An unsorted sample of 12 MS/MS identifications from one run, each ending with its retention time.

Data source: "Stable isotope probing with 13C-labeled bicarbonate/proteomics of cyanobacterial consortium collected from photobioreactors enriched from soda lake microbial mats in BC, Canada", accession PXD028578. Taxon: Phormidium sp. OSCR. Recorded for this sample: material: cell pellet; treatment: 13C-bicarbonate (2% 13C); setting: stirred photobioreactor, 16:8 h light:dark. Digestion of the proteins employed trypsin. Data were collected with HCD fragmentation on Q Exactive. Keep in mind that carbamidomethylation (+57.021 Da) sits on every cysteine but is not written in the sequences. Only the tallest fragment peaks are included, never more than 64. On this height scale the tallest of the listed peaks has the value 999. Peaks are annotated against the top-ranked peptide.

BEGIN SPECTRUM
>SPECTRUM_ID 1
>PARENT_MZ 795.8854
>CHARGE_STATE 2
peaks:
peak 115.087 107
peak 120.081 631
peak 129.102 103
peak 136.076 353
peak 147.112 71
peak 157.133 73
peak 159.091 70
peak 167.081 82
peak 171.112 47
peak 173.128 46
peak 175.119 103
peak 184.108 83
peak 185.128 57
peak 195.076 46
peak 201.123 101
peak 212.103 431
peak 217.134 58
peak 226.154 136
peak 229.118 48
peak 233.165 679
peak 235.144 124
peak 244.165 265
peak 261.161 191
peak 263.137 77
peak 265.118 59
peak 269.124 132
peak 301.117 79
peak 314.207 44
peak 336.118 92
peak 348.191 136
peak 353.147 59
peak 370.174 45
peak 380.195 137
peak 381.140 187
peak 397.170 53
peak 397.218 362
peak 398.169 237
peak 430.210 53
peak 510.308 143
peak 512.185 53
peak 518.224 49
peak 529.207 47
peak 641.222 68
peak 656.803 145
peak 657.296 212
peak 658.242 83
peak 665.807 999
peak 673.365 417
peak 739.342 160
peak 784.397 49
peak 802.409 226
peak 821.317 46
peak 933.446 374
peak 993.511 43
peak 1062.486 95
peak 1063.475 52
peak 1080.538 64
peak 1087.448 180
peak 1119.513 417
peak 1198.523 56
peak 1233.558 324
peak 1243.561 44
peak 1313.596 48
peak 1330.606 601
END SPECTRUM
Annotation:
- imm F, 120.08
- y1-H2O, 129.10
- imm Y, 136.08
- y1, 147.11
- int(PN-CO), 184.11
- int(PN), 212.10
- y2-H2O, 226.15
- a2, 233.17
- y2, 244.17
- b2, 261.16
- int(PNG), 269.12
- y3-NH3, 380.20
- y3, 397.22
- int(PNGE), 398.17
- int(YLH[+15.9949]), 430.21
- y4, 510.31
- int(PNGEM), 529.21
- y11-H2O^2, 656.80
- y11-NH3^2, 657.30
- y11^2, 665.81
- y5, 673.37
- y12^2, 739.34
- y6-H2O, 784.40
- y6, 802.41
- y7, 933.45
- y8, 1062.49
- y9, 1119.51
- y10, 1233.56
- y11-NH3, 1313.60
- y11, 1330.61
Ranked matches: {"IFPNGEMEYLH[+15.9949]PK": "near certain"}
Retention time: 141.1 min

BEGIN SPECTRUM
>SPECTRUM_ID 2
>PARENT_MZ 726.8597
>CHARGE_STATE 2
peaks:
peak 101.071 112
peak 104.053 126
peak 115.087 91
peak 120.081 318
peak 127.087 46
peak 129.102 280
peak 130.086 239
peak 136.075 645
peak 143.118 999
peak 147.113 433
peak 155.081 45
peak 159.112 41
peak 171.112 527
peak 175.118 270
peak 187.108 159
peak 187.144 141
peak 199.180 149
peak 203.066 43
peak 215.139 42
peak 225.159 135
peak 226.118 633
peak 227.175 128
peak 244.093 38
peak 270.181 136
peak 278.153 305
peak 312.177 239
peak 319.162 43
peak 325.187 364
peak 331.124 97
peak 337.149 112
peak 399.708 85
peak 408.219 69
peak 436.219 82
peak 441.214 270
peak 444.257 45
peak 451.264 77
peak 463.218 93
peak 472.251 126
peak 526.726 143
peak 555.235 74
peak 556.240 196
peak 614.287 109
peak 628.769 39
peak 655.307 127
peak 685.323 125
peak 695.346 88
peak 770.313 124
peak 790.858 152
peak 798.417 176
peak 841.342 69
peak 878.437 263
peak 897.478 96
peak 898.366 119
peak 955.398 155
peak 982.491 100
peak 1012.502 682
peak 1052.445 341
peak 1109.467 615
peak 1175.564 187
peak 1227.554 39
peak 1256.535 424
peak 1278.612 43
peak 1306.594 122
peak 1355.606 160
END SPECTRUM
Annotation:
- imm M, 104.05
- y1-H2O, 129.10
- y1-NH3, 130.09
- imm Y, 136.08
- y1, 147.11
- y2, 278.15
- b7^2, 399.71
- y3, 441.21
- y4, 556.24
- b5, 614.29
- y5, 655.31
- b6, 685.32
- b7, 798.42
- b8, 897.48
- b9, 1012.50
- b10, 1175.56
- y11-H2O, 1278.61
- b11, 1306.59
Ranked matches: {"RDNVEALVDYMK": "near certain"}
Retention time: 122.6 min

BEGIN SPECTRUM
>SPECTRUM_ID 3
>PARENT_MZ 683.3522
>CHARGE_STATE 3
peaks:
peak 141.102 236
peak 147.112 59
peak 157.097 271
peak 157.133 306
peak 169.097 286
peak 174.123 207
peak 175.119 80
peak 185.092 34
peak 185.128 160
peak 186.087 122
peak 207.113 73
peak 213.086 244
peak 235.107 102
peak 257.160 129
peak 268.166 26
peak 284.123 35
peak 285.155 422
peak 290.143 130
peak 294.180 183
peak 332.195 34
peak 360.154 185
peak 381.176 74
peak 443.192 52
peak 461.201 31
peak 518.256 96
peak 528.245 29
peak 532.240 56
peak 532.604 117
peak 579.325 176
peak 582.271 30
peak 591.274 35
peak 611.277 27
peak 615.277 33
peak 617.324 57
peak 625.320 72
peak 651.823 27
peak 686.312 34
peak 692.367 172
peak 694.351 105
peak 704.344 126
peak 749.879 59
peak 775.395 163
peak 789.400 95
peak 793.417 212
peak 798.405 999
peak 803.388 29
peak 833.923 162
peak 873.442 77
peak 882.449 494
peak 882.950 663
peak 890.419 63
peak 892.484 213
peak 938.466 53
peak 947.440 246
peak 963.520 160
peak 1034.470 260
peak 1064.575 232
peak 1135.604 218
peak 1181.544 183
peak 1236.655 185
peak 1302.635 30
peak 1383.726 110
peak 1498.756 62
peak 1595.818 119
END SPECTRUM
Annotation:
- int(PA-CO), 141.10
- y1, 147.11
- b2, 157.10
- int(PA), 169.10
- int(PD-CO), 185.09
- int(GQ), 186.09
- int(PD), 213.09
- a3, 257.16
- int(APD), 284.12
- b3, 285.16
- y2, 294.18
- int(PDF), 360.15
- int(PAPD), 381.18
- int(PDFT), 461.20
- int(PAPDF), 528.25
- int(PDFTA), 532.24
- y4, 579.33
- y12^2, 692.37
- y5, 694.35
- y13^2, 749.88
- y14-H2O^2, 789.40
- y6, 793.42
- y14^2, 798.41
- y15^2, 833.92
- y16-H2O^2, 873.44
- y16^2, 882.45
- y16^2 13C, 882.95
- y7, 892.48
- y8, 963.52
- y9, 1064.58
- y10, 1135.60
- y11, 1236.66
- y12, 1383.73
- y13, 1498.76
- y14, 1595.82
Ranked matches: {"VGQPAPDFTATAVVDREFK": "near certain"}
Retention time: 134.2 min

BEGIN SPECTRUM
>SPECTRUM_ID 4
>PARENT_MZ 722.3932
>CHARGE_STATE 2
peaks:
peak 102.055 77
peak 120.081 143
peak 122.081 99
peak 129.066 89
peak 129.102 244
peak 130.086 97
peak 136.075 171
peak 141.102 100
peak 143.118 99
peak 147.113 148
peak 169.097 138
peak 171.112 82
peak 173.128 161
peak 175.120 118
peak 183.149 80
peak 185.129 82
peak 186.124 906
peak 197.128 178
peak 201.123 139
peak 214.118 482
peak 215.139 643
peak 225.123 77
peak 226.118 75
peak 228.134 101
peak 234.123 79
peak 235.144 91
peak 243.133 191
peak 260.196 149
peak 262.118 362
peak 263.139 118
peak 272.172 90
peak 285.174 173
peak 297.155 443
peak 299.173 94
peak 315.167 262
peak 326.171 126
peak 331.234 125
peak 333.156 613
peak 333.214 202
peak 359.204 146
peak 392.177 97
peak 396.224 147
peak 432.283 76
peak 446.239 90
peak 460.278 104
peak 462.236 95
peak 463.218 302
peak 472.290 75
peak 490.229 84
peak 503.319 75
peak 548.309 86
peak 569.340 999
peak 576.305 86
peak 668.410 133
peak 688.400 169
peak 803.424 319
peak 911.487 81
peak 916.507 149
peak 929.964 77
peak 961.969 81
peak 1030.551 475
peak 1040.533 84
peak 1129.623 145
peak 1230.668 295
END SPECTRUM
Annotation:
- y1-H2O, 129.10
- y1-NH3, 130.09
- y1, 147.11
- a2, 186.12
- b2, 214.12
- b3-H2O, 297.16
- int(QAV), 299.17
- b3, 315.17
- y3, 333.21
- b4-H2O, 396.22
- y4, 432.28
- y5, 503.32
- y7, 688.40
- y8, 803.42
- y9, 916.51
- y10, 1030.55
- y11, 1129.62
- y12, 1230.67
Ranked matches: {"NVTVNLDGQAVSVK": "near certain"}
Retention time: 115.2 min

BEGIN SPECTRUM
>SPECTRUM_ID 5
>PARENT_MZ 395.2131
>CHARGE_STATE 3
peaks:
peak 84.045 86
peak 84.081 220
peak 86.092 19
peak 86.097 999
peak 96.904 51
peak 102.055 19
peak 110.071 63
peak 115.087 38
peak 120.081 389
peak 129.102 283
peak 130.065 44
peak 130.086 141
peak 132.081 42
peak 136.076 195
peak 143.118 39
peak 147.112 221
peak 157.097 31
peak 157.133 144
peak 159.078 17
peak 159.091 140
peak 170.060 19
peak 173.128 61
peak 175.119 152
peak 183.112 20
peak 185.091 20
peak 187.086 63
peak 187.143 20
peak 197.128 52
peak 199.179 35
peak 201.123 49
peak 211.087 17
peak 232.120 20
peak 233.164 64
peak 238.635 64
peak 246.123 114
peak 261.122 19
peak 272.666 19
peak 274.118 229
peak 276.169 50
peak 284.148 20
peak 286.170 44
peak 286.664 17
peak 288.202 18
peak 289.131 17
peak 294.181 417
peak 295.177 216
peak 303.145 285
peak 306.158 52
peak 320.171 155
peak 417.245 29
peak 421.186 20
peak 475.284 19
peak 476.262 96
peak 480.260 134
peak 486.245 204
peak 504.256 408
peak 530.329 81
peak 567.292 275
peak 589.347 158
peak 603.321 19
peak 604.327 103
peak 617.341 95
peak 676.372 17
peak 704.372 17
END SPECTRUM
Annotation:
- imm K-NH3, 84.08
- imm L/I, 86.10
- imm F, 120.08
- y1-H2O, 129.10
- y1-NH3, 130.09
- imm Y, 136.08
- y1, 147.11
- int(PS-CO), 157.10
- imm W, 159.09
- int(SL-CO), 173.13
- int(SL-H2O), 183.11
- int(PS), 185.09
- int(SL), 201.12
- y3-NH3^2, 232.12
- int(SW-CO), 246.12
- int(SW), 274.12
- y2-H2O, 276.17
- y4^2, 284.15
- y2, 294.18
- b2-NH3, 303.15
- b2, 320.17
- int(SWF), 421.19
- a4, 476.26
- y3, 480.26
- b4-H2O, 486.25
- b4, 504.26
- y4, 567.29
- a5, 589.35
- b5, 617.34
- a6, 676.37
- b6, 704.37
Ranked matches: {"YRPSLSWFK": "near certain"}
Retention time: 116.2 min

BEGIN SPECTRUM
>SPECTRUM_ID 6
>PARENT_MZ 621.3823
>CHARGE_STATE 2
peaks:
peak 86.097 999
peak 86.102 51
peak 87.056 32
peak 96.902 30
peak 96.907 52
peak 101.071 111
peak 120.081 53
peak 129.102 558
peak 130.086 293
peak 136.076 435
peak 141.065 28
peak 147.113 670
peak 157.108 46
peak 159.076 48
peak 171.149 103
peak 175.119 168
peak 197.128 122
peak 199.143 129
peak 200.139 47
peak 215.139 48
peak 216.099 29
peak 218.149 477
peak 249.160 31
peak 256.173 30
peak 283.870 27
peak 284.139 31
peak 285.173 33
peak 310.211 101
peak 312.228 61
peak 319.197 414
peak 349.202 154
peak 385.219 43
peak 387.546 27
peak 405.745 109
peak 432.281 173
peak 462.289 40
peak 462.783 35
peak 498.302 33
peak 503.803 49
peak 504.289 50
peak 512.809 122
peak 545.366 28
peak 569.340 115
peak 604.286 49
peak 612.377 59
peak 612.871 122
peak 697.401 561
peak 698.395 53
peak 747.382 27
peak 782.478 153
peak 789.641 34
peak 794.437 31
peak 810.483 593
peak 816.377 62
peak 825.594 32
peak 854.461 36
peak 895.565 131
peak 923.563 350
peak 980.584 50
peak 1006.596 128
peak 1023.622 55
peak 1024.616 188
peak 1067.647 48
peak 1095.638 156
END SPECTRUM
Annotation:
- imm L/I, 86.10
- imm Q, 101.07
- y1-H2O, 129.10
- y1-NH3, 130.09
- y1, 147.11
- int(LT-H2O), 197.13
- y2-H2O, 200.14
- int(LT), 215.14
- y2, 218.15
- b2, 256.17
- b5^2, 285.17
- y3, 319.20
- b6^2, 349.20
- b3, 385.22
- b7^2, 405.75
- y4, 432.28
- b8^2, 462.29
- b4, 498.30
- b9-H2O^2, 503.80
- b9^2, 512.81
- y5, 545.37
- b5, 569.34
- precursor-H2O^2, 612.38
- precursor-NH3^2, 612.87
- b6, 697.40
- b7, 810.48
- b8, 923.56
- b9-H2O, 1006.60
- b9, 1024.62
- y10-H2O, 1067.65
- b10, 1095.64
Ranked matches: {"RVEIAQILTAK": "near certain"}
Retention time: 111.8 min

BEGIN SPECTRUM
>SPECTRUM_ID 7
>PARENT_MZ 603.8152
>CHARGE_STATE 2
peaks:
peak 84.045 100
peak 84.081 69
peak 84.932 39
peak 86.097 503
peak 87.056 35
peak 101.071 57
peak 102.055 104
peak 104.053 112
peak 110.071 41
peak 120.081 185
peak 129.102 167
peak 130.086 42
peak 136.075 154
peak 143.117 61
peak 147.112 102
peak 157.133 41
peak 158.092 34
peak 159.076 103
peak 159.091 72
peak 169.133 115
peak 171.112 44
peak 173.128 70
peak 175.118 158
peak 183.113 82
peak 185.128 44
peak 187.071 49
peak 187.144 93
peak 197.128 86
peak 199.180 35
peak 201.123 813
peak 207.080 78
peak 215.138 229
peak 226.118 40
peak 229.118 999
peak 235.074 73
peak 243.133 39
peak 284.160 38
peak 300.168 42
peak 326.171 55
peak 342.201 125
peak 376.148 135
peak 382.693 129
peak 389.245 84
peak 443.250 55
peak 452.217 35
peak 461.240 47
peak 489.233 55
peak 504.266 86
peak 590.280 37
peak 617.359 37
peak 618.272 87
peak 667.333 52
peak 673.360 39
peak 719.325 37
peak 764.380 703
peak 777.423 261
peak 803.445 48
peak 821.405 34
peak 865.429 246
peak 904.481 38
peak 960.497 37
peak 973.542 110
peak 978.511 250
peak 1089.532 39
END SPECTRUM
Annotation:
- imm E-H2O, 84.05
- imm K-NH3, 84.08
- imm L/I, 86.10
- imm E, 102.06
- y1-H2O, 129.10
- y1-NH3, 130.09
- imm Y, 136.08
- y1, 147.11
- int(LT-CO), 187.14
- int(LT-H2O), 197.13
- a2, 201.12
- int(LT), 215.14
- b2, 229.12
- int(EL), 243.13
- b3, 342.20
- int(PYD), 376.15
- y6^2, 382.69
- b4, 443.25
- int(PYDL), 489.23
- y4, 504.27
- int(PYDLE), 618.27
- y5, 667.33
- y6, 764.38
- y7, 865.43
- y8-H2O, 960.50
- y8, 978.51
Ranked matches: {"VELTPYDLEK": "near certain"}
Retention time: 121.5 min

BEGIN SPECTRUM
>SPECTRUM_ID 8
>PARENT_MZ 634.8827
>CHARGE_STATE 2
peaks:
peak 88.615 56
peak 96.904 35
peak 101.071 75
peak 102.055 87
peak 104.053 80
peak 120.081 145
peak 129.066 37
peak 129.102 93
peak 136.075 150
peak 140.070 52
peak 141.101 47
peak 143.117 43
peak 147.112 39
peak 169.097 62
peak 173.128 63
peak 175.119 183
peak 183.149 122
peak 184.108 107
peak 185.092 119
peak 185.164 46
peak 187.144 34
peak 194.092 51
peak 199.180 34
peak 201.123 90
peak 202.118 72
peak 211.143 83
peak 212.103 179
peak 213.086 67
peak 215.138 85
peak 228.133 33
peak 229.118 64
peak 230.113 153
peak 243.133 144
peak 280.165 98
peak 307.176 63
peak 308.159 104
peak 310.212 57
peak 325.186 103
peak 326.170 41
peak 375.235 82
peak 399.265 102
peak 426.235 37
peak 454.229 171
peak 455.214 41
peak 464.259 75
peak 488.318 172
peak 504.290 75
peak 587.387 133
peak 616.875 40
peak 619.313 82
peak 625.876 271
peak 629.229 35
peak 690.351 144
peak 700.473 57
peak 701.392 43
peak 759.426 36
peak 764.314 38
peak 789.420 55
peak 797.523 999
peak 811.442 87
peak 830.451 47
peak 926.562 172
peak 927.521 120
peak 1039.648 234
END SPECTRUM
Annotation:
- a1, 101.07
- imm E, 102.06
- int(IS-CO), 173.13
- y1, 175.12
- int(PL-CO), 183.15
- int(TL-CO), 187.14
- int(IS), 201.12
- a2, 202.12
- int(PL), 211.14
- b2-H2O, 212.10
- b2-NH3, 213.09
- int(TL), 215.14
- b2, 230.11
- int(LE), 243.13
- int(PLV), 310.21
- b3-H2O, 325.19
- b3-NH3, 326.17
- y3, 375.24
- y7^2, 399.27
- b4-H2O, 454.23
- b4-NH3, 455.21
- y4, 488.32
- y5, 587.39
- precursor-H2O^2, 625.88
- y6, 700.47
- y7, 797.52
- y8, 926.56
- y9, 1039.65
Ranked matches: {"QTLEPLVISLR": "near certain"}
Retention time: 159.7 min

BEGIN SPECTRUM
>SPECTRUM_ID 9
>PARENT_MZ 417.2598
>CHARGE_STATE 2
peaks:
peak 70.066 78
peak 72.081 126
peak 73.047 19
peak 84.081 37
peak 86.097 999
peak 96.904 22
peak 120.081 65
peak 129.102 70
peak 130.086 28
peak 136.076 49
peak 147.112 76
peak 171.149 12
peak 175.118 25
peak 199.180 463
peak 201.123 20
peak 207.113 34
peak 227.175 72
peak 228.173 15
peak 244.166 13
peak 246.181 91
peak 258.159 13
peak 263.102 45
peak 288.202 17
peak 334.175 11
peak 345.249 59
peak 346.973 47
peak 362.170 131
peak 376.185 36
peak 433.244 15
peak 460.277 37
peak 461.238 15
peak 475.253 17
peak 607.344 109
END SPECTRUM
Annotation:
- imm V, 72.08
- imm K-NH3, 84.08
- imm L/I, 86.10
- imm F, 120.08
- y1-H2O, 129.10
- y1-NH3, 130.09
- y1, 147.11
- a2, 199.18
- b2, 227.18
- y2-H2O, 228.17
- y2, 246.18
- int(FD), 263.10
- y3, 345.25
- int(FDV), 362.17
- int(LFD), 376.19
- y4, 460.28
- int(FDVV), 461.24
- int(LFDV), 475.25
- y5, 607.34
Ranked matches: {"LLFDVVK": "near certain"}
Retention time: 142.8 min

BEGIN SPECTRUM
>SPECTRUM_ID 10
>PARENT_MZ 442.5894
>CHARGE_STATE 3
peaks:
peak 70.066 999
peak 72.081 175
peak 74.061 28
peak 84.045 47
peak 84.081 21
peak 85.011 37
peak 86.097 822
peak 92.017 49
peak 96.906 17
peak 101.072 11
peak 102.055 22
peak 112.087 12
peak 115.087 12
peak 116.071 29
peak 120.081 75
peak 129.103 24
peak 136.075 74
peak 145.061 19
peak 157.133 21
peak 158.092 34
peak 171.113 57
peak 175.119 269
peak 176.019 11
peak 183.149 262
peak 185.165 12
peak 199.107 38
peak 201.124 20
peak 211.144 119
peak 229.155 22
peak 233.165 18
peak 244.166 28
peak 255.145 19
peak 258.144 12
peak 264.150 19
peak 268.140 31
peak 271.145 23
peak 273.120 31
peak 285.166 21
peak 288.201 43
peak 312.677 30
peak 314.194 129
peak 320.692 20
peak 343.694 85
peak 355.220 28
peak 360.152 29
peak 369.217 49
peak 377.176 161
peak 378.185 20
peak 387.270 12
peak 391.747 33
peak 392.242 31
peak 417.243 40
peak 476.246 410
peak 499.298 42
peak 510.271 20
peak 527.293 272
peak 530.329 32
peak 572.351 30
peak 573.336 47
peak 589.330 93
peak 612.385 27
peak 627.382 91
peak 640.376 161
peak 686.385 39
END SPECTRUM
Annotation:
- imm P, 70.07
- imm V, 72.08
- imm E-H2O, 84.05
- imm L/I, 86.10
- a1, 101.07
- imm E, 102.06
- imm R-NH3, 112.09
- y1-NH3, 158.09
- y1, 175.12
- int(LP-CO), 183.15
- int(LP), 211.14
- b4-H2O^2, 255.15
- b4^2, 264.15
- b2-NH3, 268.14
- y2-NH3, 273.12
- b2, 285.17
- b5^2, 320.69
- y6^2, 343.69
- y3-NH3, 360.15
- b6^2, 369.22
- y3, 377.18
- b7-NH3^2, 417.24
- y4, 476.25
- a4, 499.30
- b4-NH3, 510.27
- b4, 527.29
- y5, 589.33
- a5, 612.39
- b5, 640.38
- y6, 686.39
Ranked matches: {"QRLELPIVSDR": "near certain"}
Retention time: 114.1 min

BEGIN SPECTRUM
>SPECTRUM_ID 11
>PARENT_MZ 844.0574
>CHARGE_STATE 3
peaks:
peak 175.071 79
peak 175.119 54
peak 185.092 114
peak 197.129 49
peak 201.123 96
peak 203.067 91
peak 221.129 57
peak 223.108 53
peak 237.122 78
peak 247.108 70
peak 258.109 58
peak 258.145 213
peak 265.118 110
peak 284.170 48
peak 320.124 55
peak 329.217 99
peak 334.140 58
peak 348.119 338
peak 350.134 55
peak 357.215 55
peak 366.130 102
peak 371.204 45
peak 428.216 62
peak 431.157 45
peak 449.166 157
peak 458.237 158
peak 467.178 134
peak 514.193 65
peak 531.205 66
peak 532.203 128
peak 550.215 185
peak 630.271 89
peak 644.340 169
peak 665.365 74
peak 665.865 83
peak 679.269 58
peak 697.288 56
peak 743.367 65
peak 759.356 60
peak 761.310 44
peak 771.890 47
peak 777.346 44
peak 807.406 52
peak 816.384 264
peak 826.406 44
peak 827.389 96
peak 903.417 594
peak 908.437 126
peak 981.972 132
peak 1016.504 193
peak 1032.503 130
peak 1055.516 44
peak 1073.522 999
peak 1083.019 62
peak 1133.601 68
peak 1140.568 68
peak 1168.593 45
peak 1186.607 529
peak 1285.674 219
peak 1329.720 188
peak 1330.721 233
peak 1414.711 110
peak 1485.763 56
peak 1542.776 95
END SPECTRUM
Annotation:
- a2, 175.07
- int(IS), 201.12
- b2, 203.07
- int(YT-CO), 237.12
- int(YT-H2O), 247.11
- int(GAE), 258.11
- int(GIS), 258.15
- int(YT), 265.12
- y2, 284.17
- b3-H2O, 348.12
- int(FSD), 350.13
- b3, 366.13
- y3, 371.20
- b4-H2O, 449.17
- y4, 458.24
- b4, 467.18
- b5-H2O, 550.22
- y6, 644.34
- b6-H2O, 697.29
- y7, 759.36
- y16^2, 771.89
- y17^2, 807.41
- y8, 816.38
- y9, 903.42
- y19^2, 908.44
- y20^2, 981.97
- y10, 1016.50
- y21^2, 1032.50
- y11-H2O, 1055.52
- y11, 1073.52
- y22^2, 1083.02
- y12-H2O, 1168.59
- y12, 1186.61
- y13, 1285.67
- y14, 1414.71
- y15, 1485.76
- y16, 1542.78
Ranked matches: {"DSYTTFSDAGAEVIGISGDSVSSHK": "near certain"}
Retention time: 156.5 min

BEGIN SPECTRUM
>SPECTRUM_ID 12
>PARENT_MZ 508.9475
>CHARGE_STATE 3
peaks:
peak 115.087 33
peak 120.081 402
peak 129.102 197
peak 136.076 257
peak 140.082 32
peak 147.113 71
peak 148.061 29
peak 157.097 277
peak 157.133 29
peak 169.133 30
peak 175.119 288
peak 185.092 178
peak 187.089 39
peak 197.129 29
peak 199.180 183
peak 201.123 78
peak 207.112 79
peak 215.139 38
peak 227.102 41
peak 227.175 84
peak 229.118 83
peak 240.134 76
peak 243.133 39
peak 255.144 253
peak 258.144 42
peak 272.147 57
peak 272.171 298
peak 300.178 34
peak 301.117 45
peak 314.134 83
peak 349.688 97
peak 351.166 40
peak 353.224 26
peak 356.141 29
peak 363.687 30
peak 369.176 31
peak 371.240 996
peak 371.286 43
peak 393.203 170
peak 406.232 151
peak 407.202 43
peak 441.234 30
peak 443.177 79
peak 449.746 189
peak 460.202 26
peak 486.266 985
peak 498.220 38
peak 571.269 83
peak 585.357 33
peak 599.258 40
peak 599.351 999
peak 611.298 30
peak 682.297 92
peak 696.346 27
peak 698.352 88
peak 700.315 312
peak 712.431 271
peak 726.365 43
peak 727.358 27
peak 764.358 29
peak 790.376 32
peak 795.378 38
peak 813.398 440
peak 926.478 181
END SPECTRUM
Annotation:
- a2, 157.10
- int(VP-CO), 169.13
- y1, 175.12
- b2, 185.09
- int(VP), 197.13
- int(II-CO), 199.18
- int(ID-CO), 201.12
- int(EI-CO), 215.14
- int(PE), 227.10
- int(II), 227.18
- int(ID), 229.12
- int(EK-H2O), 240.13
- int(EI), 243.13
- y2-NH3, 255.14
- int(EK), 258.14
- y2, 272.17
- y5^2, 300.18
- b3, 314.13
- y3, 371.24
- b7^2, 407.20
- b4, 443.18
- y4, 486.27
- b5, 571.27
- y5, 599.35
- b6-H2O, 682.30
- b6, 700.32
- y6, 712.43
- int(PEEKEI), 726.37
- b7, 813.40
- b8, 926.48
Ranked matches: {"SPEEKEIIIDVPR": "near certain"}
Retention time: 110.3 min